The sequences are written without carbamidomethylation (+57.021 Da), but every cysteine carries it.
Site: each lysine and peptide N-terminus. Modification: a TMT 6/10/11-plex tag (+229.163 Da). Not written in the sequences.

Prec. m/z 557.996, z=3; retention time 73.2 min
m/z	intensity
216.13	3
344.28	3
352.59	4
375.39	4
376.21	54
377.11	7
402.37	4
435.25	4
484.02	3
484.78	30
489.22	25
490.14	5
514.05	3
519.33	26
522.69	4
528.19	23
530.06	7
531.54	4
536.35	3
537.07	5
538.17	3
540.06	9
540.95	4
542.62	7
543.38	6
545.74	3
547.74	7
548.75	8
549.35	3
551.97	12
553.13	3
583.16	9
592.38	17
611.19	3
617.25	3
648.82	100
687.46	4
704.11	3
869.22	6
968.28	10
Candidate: AYLYEVSQLK (prob. 0.99)
Chemical formula: C73[13C]8H128N14[15N]2O21 | Calculated mass: 1670.9649 Da | Intensity explained: 80% | Bonds covered: 6 of 9 | Source protein: Cytosolic non-specific dipeptidase (Cndp2, Q9D1A2) | Position in protein: 465-474 | Organism: Mus musculus | Observed mass: 1670.966 Da
Annotation: [(352.59, "y4^2"), (376.21, "y1"), (377.11, "y1 13C"), (402.37, "y5^2"), (435.25, "b5^2"), (484.78, "b6^2"), (489.22, "y2"), (490.14, "y2 13C"), (519.33, "b7-18^2"), (528.19, "b7^2"), (548.75, "y7^2"), (549.35, "a3"), (551.97, "prec-18^3"), (583.16, "b8-18^2"), (592.38, "b8^2"), (617.25, "y3"), (648.82, "b9^2"), (869.22, "b5"), (968.28, "b6")]

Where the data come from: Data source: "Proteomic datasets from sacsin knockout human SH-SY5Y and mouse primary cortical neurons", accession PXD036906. Biological source: Mus musculus. Digestion was done with trypsin. Ions fragmented via CID. Fragment masses are of low resolution, good to about 0.5 m/z.